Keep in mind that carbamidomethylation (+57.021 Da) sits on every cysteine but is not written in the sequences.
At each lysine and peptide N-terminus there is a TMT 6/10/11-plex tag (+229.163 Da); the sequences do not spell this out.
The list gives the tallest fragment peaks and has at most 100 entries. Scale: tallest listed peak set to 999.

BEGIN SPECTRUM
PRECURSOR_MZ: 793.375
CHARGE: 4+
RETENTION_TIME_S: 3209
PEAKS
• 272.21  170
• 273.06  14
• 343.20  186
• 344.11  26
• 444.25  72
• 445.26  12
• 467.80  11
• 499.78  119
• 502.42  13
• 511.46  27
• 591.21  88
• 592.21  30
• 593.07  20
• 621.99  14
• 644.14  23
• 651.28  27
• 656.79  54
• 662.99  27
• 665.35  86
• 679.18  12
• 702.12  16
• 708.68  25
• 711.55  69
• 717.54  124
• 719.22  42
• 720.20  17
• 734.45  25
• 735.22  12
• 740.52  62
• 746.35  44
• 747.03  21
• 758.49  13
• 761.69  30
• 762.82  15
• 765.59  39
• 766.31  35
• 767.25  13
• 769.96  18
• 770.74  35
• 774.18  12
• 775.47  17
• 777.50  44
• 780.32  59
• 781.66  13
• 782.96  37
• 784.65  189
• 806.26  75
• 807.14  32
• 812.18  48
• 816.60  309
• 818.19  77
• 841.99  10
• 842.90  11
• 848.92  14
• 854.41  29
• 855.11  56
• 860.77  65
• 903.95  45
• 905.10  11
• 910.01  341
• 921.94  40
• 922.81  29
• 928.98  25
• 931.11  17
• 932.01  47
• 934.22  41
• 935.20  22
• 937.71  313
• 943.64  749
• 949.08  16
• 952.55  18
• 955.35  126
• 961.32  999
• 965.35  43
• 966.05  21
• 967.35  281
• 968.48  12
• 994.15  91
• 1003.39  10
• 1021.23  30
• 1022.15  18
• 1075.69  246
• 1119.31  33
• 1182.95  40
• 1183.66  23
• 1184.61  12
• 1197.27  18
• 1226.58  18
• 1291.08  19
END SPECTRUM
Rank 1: GGYDGYRPSFSNTPNSGYSQSQFTAPR, firm, 99%
Formula: C136[13C]4H201N38[15N]O46
Bond coverage: 10 of 26
Taxon: Mus musculus
Annotated peaks: 272.21 y2 | 343.20 y3 | 444.25 y4 | 445.26 y4 13C | 499.78 b7(2+) | 591.21 y5 | 592.21 y5 13C | 651.28 a5 | 816.60 b13(2+) | 965.35 b16(2+) | 994.15 b17(2+) | 1075.69 b18(2+) | 1182.95 b20(2+)

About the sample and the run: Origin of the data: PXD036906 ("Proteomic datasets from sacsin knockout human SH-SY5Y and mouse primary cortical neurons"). The sample was sourced from Mus musculus. The digest was prepared with trypsin. These are CID spectra. Fragment masses are of low resolution, good to about 0.5 m/z.